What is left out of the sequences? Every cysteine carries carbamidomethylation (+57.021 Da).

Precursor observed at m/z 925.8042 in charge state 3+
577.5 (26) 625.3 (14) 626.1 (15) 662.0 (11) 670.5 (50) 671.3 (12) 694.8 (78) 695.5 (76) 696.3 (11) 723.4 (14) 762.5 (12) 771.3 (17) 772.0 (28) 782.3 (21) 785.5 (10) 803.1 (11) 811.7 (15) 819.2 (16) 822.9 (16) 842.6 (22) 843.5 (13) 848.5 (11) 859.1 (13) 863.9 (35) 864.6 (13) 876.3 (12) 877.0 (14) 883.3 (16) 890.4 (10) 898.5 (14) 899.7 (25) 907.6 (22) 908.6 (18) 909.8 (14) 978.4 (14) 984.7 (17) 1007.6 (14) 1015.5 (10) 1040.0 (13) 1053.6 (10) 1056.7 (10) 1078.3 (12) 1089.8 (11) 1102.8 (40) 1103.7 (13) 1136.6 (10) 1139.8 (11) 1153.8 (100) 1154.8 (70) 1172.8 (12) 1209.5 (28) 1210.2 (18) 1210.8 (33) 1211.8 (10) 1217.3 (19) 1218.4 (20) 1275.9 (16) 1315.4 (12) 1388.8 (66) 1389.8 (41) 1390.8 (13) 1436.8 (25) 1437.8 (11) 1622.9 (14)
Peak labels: 670.5 -> y6, 785.5 -> y7 +D, 842.6 -> y8 +G, 1056.7 -> y10 +TL, 1153.8 -> y11 +P, 577.5 -> y11(2+), 863.9 -> y16(2+), 899.7 -> y17(2+) +A, 1007.6 -> y19(2+) +TD, 1218.4 -> y23(2+), 1275.9 -> y24(2+) +D, 1436.8 -> b14, 1622.9 -> b15 +W, 1053.6 -> b20(2+), 1217.3 -> b23(2+) +AKQ, 803.1 -> b15-H2O(2+), 762.5 -> b7 or y14-H2O(2+), 1315.4 -> b25(2+) or y25-H2O(2+), 671.3 -> y6 13C, 843.5 -> y8 13C, 1154.8 -> y11 13C, 1437.8 -> b14 13C
Suggested sequence: KPDQPPVTDAGQSDWPTLGDAKQPVK (99%)
Elemental formula: C122H191N33O41 | Mass error: +1.2 ppm | Intensity explained: 38% | Bond coverage: 12 of 25 | Species: Chlamydomonas reinhardtii | Neutral mass: 2774.391 Da

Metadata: Material from Chlamydomonas reinhardtii was analysed. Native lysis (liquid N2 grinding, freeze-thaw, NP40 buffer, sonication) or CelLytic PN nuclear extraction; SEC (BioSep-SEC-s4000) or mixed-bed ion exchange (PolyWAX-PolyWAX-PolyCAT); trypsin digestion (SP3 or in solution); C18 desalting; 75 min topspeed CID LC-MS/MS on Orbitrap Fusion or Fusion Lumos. Sample details: run type: fraction series; strain: UTEX 2337 (cell wall-less); material: whole cells; extract: nuclear extract (CelLytic PN kit); method: size exclusion fractionation (BioSep-SEC-s4000), Orbitrap Fusion; fraction: 27. The peptides result from digestion with trypsin. The fragment scans are low resolution (about ±0.5 m/z).